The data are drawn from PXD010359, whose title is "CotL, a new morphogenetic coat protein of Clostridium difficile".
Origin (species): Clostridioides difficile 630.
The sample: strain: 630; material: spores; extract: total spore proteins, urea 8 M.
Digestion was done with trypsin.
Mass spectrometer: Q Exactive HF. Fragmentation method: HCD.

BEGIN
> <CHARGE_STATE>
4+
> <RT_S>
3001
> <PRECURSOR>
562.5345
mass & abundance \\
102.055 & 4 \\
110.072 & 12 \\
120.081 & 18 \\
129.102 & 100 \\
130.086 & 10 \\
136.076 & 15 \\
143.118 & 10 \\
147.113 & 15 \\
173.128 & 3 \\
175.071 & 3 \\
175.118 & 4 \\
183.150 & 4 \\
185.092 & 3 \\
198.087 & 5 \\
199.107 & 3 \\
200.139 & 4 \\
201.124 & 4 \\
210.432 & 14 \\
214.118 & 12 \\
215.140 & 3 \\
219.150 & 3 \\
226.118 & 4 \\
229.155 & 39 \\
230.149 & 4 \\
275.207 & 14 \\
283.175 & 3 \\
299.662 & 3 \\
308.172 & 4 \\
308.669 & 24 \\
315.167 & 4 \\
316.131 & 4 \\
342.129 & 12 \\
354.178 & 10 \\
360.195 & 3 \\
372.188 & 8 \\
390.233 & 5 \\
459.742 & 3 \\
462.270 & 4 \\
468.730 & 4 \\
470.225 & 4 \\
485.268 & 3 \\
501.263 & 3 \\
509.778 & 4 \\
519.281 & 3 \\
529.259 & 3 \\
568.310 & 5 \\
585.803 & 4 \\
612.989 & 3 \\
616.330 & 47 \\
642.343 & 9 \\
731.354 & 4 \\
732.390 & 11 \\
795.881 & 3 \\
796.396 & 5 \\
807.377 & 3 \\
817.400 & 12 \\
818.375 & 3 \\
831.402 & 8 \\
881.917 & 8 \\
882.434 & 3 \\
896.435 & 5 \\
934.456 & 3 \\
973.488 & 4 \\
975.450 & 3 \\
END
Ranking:
* (+57.02)-VGTGLTADC(+57.02)TKLEIDPEDKK: 70%
* another sequence or form: 30%
Annotation:
129.102 → a1
616.330 → y5
308.669 → y5(2+)
147.113 → y1
275.207 → y2
214.118 → b2
342.129 → int(DPE)
130.086 → y1-NH3
354.178 → b4-H2O
372.188 → b4
831.402 → y14(2+)
881.917 → y15(2+)
390.233 → y3
568.310 → b6-H2O
315.167 → b3
731.354 → y6
102.055 → Imm-E
470.225 → int(PEDK)
973.488 → y8
230.149 → int(TK)
485.268 → b5
501.263 → y4-H2O
299.662 → y5-H2O(2+)
519.281 → y4
795.881 → y13(2+)
215.140 → int(LT)